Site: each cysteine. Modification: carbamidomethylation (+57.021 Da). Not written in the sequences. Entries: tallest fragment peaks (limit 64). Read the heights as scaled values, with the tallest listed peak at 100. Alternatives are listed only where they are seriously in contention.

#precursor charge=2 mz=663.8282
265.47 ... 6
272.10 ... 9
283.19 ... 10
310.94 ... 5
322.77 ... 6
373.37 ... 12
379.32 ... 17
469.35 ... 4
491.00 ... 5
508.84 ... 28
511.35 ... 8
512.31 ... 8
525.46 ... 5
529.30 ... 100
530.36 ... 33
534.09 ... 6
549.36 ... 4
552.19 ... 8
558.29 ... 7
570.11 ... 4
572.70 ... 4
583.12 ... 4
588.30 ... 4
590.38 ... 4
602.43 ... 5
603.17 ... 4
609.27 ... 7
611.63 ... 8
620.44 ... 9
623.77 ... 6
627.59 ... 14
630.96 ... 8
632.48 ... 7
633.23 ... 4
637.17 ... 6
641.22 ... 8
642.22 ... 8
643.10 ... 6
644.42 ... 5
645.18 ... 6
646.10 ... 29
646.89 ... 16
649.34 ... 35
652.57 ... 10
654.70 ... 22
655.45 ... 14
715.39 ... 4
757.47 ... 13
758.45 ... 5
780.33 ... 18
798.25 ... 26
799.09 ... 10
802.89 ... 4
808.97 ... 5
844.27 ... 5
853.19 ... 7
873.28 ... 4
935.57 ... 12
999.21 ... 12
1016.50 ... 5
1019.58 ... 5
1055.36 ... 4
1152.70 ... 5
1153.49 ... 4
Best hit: FYGSDLDTRPR, firm
PTMs: none; Precursor mass error: +4.1 ppm; Share of listed intensity explained: 49%; Protein: Golgi/lysosome glycoprotein 1 (Tb08.26N11.310, Q581Z5); Protein's organism: Trypanosoma brucei; Observed mass: 1325.642 Da; Order not fixed by the main ion series: G3-D5, T8-R9, P10-R11
Fragment assignments:
y4 529.30
y4 13C 530.36
y9²⁺ 508.84
b7 798.25
p-H2O²⁺ 654.70
b7-H2O 780.33
y6²⁺ 379.32
y6 757.47
b7 13C 799.09
a2 283.19
y2 272.10
y4-H2O 511.35
b5-H2O 552.19
y5²⁺ 322.77
b2 310.94
y9 1016.50
y6 13C 758.45
y5 644.42
b9 1055.36
b5 570.11
y10²⁺ 590.38

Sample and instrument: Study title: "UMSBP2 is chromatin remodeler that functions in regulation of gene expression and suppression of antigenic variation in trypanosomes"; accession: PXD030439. Sample origin: Trypanosoma brucei. Digestion enzyme: trypsin. Acquisition details: instrument LTQ Orbitrap, fragmentation CID. The fragment scans are low resolution (about ±0.5 m/z).